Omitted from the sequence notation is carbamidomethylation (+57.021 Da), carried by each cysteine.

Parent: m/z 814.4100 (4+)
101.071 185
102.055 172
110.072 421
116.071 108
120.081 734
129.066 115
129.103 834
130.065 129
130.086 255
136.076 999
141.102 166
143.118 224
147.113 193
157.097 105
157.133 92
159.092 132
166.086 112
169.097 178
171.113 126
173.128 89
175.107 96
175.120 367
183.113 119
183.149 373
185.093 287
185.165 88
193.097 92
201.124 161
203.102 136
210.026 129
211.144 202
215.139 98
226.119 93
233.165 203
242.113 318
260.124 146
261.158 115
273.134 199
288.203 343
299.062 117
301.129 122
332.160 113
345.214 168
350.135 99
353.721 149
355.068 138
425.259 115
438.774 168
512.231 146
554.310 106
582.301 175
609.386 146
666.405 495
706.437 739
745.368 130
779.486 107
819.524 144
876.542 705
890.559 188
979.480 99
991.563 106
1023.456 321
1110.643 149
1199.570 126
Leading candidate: (+42.01)-FILREDPAYLHYYDPAGAEDPLGAIHLR
Posterior probability: 90%
Alternatives: none in contention
Calculated mass: 3253.6196 Da; Mass error: -2.7 ppm; Explained intensity: 39%; Cleavages seen: 8 of 27; Residues the ladder does not order: F1-E19, A24-I25
Marked peaks:
175.120	y1
288.203	y2
425.259	y3
609.386	y5
666.405	y6
779.486	y7
876.542	y8
438.774	y8^2
991.563	y9
261.158	y4-NH3^2
226.119	internal-PAG
332.160	internal-PAY
582.301	internal-PAYLH
745.368	internal-PAYLHY
102.055	immonium E
110.072	immonium H
120.081	immonium F
136.076	immonium Y

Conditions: Taxonomy: Homo sapiens. The sample: material: peripheral blood mononuclear cells; treatment: inflammatory stimulation plus dexamethasone; extract: cytoplasmic proteins. Digestion: trypsin. Frag. method: HCD.